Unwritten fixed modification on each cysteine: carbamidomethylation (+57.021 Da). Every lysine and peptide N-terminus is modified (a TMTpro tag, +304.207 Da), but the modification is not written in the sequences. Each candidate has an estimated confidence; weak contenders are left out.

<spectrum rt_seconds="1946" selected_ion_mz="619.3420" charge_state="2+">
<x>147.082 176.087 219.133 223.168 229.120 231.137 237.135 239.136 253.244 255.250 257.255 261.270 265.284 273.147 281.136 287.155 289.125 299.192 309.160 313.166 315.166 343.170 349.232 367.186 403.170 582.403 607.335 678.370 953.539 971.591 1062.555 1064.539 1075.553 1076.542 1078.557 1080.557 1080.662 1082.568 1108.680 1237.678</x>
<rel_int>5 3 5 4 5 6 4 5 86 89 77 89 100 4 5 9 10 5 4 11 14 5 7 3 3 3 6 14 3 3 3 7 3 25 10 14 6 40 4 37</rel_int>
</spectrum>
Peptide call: SSQAISNAR (0.25); else another sequence or form (0.75)
Fragment annotation:
607.335  b3
678.370  b4
343.170  y3-NH3
1237.678  p

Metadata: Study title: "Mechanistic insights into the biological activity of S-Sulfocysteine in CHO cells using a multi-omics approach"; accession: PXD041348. The sample was taken from Cricetulus griseus. Conditions of this sample: run type: fraction series; strain: CHO-K1 GS; material: cells; extract: tryptic peptides, high pH reversed-phase fraction; fraction: fraction 2. The peptides result from digestion with trypsin. Which instrument? timsTOF Pro.